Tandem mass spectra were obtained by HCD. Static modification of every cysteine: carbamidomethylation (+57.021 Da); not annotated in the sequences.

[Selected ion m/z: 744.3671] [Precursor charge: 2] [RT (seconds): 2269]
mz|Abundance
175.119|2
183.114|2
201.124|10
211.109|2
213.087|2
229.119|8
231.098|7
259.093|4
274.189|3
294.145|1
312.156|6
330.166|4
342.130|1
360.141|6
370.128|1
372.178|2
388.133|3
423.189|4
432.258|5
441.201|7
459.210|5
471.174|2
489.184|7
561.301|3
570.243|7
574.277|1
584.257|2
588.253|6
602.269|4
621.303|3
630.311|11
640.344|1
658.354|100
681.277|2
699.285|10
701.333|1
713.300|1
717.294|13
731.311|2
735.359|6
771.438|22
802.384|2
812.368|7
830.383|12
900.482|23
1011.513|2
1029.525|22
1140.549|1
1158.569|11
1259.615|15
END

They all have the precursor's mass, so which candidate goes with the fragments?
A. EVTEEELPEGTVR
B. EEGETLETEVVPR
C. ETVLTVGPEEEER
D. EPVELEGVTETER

Choice A, EVTEEELPEGTVR.

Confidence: 0.99
Peak labels: 658.354 y6, 900.482 y8, 771.438 y7, 1029.525 y9, 1259.615 y11, 717.294 b6, 830.383 b7, 1158.569 y10, 630.311 y11 2+, 699.285 b6-H2O, 201.124 a2, 229.119 b2, 231.098 int(TE), 489.184 int(TEEE), 441.201 b4-H2O, 570.243 b5-H2O, 812.368 b7-H2O, 312.156 b3-H2O, 588.253 b5, 360.141 int(TEE), 735.359 p-H2O 2+, 432.258 y4, 459.210 b4, 259.093 int(EE), 330.166 b3, 621.303 y11-H2O 2+, 274.189 y2, 561.301 y5, 211.109 b2-H2O, 372.178 int(EEL), 175.119 y1, 1011.513 y9-H2O, 213.087 int(TE-H2O), 802.384 a7, 342.130 int(TEE-H2O), 640.344 y6-H2O, 1140.549 y10-H2O